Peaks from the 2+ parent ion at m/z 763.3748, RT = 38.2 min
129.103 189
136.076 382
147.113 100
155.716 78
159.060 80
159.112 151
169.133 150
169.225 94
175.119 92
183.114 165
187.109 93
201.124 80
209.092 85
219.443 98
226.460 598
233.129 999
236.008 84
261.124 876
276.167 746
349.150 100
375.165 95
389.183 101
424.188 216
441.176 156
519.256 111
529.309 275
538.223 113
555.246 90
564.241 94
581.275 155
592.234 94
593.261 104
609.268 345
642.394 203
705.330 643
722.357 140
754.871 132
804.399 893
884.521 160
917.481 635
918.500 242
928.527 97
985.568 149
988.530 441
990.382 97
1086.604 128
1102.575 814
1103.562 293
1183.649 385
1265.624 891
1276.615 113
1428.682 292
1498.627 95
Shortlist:
  PYYNAIVWQDTR	0.99
Modified residues: none; Mass error: -0.7 ppm; Explained intensity: 66%; Cleavages seen: 10 of 11; Measured neutral mass: 1524.735 Da
Ion assignments: 175.119 y1, 276.167 y2, 519.256 y4, 705.330 y5, 804.399 y6, 917.481 y7, 988.530 y8, 1102.575 y9, 1265.624 y10, 1428.682 y11, 261.124 b2, 424.188 b3, 538.223 b4, 609.268 b5, 722.357 b6, 592.234 b5-NH3, 233.129 a2, 581.275 a5, 754.871 precursor-NH3(2+), 349.150 internal YNA, 441.176 internal YYN, 136.076 immonium Y

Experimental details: The study examines the function of DivIVA-domain proteins of Mycobacterium smegmatis, here the interaction partners of Msm5083 in lipid biogenesis. Anti-FLAG immunoprecipitates from a strain expressing 3XFLAG-tagged Msm5083 and from a control strain carrying the empty 3XFLAG vector, both grown 12 h, were compared in four biological replicates each. The sample: organism: Mycobacterium smegmatis; material: cell lysate immunoprecipitate; treatment: anti-FLAG pull-down; time: 12 h growth. Peptides were produced with trypsin as the protease. Spectra were acquired by HCD fragmentation; the instrument was orbitrap.